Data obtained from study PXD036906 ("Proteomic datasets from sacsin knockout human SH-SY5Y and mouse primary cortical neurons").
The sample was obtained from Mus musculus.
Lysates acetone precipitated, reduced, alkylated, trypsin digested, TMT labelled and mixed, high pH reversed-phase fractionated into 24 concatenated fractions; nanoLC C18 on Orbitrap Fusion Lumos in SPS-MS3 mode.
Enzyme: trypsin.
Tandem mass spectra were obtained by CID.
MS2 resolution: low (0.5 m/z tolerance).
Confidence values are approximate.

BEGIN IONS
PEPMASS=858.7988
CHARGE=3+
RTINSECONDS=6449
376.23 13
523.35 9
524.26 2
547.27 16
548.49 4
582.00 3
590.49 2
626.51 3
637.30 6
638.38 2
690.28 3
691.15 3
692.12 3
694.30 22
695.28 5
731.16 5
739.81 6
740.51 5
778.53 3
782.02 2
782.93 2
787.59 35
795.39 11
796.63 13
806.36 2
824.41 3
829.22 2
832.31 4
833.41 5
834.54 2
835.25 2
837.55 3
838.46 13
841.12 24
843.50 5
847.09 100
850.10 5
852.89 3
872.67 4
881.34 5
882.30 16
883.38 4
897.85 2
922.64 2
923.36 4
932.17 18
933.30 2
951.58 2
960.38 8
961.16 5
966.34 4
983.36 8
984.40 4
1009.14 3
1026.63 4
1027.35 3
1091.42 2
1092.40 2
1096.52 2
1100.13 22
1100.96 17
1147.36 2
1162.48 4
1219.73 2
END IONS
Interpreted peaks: 376.23 is y1 +K(tmt), 523.35 is y2 +F, 637.30 is y3 +N, 694.30 is y4 +G, 795.39 is y5 +T, 882.30 is y6 +S, 983.36 is y7 +T, 1096.52 is y8 +L, 922.64 is y16^2+, 547.27 is b3 +(tmt)-FGI, 1162.48 is b10, 739.81 is b13^2+ +SQT, 796.63 is b14^2+ +L, 847.09 is b15^2+ +T, 1026.63 is b19^2+, 1100.13 is b20^2+ +F, 787.59 is b14-H2O^2+, 932.17 is b17-H2O^2+, 524.26 is y2 isotope, 638.38 is y3 isotope, 695.28 is y4 isotope, 883.38 is y6 isotope, 984.40 is y7 isotope
Shortlist:
1. (tmt)-FGIPSSSSGLSQTLTSTGNFK(tmt), probability 0.99
Formula: C108[13C]8H186N26[15N]2O37
Mass error: +0.1 ppm
Intensity explained: 65%
Bonds covered: 11 of 20
Source protein: Nuclear pore complex protein Nup153 (Nup153, E9Q3G8)
Protein positions: 894-914
Precursor neutral mass: 2573.375 Da